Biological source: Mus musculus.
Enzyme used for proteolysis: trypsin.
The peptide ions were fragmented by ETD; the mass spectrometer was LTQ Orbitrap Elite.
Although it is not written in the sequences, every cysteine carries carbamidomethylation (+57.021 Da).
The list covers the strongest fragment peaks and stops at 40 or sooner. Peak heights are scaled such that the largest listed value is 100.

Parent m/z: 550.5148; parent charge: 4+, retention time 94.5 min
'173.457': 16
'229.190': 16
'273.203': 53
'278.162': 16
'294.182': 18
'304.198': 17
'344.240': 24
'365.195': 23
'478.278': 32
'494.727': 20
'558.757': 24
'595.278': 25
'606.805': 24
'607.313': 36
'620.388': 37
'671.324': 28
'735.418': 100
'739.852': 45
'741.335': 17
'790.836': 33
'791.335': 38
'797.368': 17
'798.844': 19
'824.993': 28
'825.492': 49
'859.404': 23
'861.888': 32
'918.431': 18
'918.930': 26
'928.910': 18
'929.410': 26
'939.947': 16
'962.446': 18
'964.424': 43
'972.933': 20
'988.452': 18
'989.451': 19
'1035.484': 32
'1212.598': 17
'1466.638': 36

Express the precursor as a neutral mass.
2198.030 Da [(m/z − 1.00728) × 4].

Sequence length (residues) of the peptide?
Length: 18 residues.

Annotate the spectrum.
mz,ion
294.182,y2+
278.162,z2+
365.195,z3+
478.278,z4+
859.404,z7+
988.452,z8+
494.727,z8++
558.757,z9++
790.836,z13++
928.910,z15++
964.424,z16++
273.203,c2+
344.240,c3+
620.388,c5+
735.418,c6+
1212.598,c10+
606.805,c10++
671.324,c11++
739.852,c12++
797.368,c13++
861.888,c14++
918.431,c15++
1035.484,c17++
989.451,z8+H+
1466.638,z12+H+
791.335,z13++ 13C
918.930,c15++ 13C
929.410,z15++ 13C

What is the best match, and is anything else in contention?
VRALYDYEGQEHDELSFK
Confidence: very high

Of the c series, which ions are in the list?
c2, c3, c5, c6, c10, c11, c12, c13, c14, c15 and c17.